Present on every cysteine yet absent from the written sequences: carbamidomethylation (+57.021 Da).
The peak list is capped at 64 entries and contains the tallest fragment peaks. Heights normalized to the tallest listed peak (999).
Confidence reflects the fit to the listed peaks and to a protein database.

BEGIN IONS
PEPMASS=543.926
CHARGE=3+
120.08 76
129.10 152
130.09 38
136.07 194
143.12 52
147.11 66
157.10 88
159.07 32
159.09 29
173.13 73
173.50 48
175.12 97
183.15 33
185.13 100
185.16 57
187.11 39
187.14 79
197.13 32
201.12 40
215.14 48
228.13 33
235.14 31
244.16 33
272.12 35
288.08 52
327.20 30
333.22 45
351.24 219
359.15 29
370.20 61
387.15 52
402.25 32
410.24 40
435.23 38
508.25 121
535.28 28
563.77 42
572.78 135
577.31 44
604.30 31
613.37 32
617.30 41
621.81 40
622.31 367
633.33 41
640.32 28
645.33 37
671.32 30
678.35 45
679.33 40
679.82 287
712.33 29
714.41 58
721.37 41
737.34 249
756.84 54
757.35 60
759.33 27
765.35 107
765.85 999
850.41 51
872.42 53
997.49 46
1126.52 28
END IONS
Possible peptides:
1. VGDDVEFEVSSDR(+10.01)R(+10.01)	0.99
Modifications: a heavy SILAC label on R13 and a heavy SILAC label on R14; Monoisotopic mass: 1628.7545 Da; Bonds covered: 10 of 13; Source protein: Cold shock domain-containing protein E1 (CSDE1, O75534); Neutral mass: 1628.756 Da
Fragment annotation: y(1) +R(+10.01) 185.13, y(2) +R(+10.01) 351.24, y(5) +SSD 640.32, y(6)^2 +V 370.20, y(8)^2 +FE 508.25, y(9)^2 +E 572.78, y(10)^2 +V 622.31, y(11)^2 +D 679.82, y(12)^2 +D 737.34, y(13)^2 +G 765.85, b(2) +VG 157.10, b(3) +D 272.12, b(4) +D 387.15, y(2)-H2O 333.22, y(4)-H2O 535.28, y(8)-H2O 997.49, y(9)-H2O^2 563.77, y(13)-H2O^2 756.84, a(2) 129.10, a(4) 359.15, VS internal 187.11, GDD internal 288.08, F immonium 120.08, y(13)-H2O^2 13C 757.35

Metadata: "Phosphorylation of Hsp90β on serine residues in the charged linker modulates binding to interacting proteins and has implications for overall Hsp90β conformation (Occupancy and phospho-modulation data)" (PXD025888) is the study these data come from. The analysed material came from Homo sapiens. The measurements were made on Orbitrap Fusion.